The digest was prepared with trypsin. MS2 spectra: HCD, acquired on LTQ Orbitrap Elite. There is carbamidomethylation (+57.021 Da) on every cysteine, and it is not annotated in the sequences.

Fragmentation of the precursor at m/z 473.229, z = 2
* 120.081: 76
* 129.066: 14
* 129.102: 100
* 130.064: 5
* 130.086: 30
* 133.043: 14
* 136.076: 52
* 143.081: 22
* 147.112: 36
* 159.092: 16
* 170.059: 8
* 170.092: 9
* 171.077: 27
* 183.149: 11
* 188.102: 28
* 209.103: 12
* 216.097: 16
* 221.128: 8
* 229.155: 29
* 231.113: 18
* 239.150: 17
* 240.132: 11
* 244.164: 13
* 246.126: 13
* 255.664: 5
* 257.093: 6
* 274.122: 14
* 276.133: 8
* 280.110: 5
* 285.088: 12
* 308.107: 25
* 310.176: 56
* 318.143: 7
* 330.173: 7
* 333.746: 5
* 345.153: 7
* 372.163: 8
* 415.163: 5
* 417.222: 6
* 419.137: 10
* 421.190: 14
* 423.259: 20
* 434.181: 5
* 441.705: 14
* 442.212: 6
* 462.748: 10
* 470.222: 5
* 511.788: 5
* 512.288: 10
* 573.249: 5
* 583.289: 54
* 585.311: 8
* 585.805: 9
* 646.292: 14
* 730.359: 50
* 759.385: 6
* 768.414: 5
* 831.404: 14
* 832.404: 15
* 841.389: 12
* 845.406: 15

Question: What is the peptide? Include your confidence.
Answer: NTFCIYK
Probability: 99%
Not ruled out: none

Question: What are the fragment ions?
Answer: 129.102 y1-H2O, 120.081 Imm-F, 310.176 y2, 583.289 y4, 136.076 Imm-Y, 730.359 y5, 147.112 y1, 130.086 y1-NH3, 188.102 a2, 308.107 int(FC), 423.259 y3, 216.097 b2, 832.404 y6 13C, 133.043 Imm-C(cam), 831.404 y6, 421.190 int(FCI), 274.122 int(CI), 246.126 int(CI-CO), 345.153 b3-H2O, 280.110 int(FC-CO)

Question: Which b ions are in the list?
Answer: b2.

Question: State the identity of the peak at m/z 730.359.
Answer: m/z 730.359 corresponds to y5, i.e. the last 5 residues (FCIYK), charge 1+.